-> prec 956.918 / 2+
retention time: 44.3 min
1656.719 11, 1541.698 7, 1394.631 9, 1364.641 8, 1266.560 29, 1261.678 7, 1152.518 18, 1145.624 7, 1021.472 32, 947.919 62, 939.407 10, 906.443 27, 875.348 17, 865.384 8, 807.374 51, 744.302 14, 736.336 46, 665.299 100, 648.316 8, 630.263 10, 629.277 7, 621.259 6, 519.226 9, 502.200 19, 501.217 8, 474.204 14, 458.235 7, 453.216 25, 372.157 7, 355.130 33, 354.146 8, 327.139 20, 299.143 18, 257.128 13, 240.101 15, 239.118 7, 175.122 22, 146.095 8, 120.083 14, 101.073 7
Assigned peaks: 175.122 [y1 +R]; 453.216 [y3 +YD]; 665.299 [y5 +PD]; 736.336 [y6 +A]; 807.374 [y7 +A]; 906.443 [y8 +V]; 1021.472 [y9 +D]; 1152.518 [y10 +M]; 1266.560 [y11 +N]; 1394.631 [y12 +Q]; 1541.698 [y13 +F]; 1656.719 [y14 +D]; 257.128 [b2 +QQ]; 372.157 [b3 +D]; 519.226 [b4 +F]; 239.118 [b2-H2O]; 240.101 [b2-NH3]; 354.146 [b3-H2O]; 355.130 [b3-NH3]; 501.217 [b4-H2O]; 502.200 [b4-NH3]; 629.277 [b5-H2O]; 630.263 [b5-NH3]; 744.302 [b6-NH3]; 875.348 [b7-NH3]; 101.073 [a1]; 947.919 [precursor-H2O^2]; 120.083 [imm F]
Putative peptide: QQDFQNMDVAAPDYDR
Confidence: 90%
Cleavages seen: 12 of 15
From protein: Putative tRNA (cytidine(34)-2'-O)-methyltransferase (trmL, A0A1D2K9R3)
Organism: Brochothrix thermosphacta

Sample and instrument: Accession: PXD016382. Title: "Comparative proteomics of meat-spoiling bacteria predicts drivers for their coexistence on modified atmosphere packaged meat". Conditions of this sample: material: bacterial cells; medium: meat simulation medium; time: exponential growth phase. The proteins had been digested by trypsin. MS/MS on Q Exactive HF-X, fragmentation by HCD.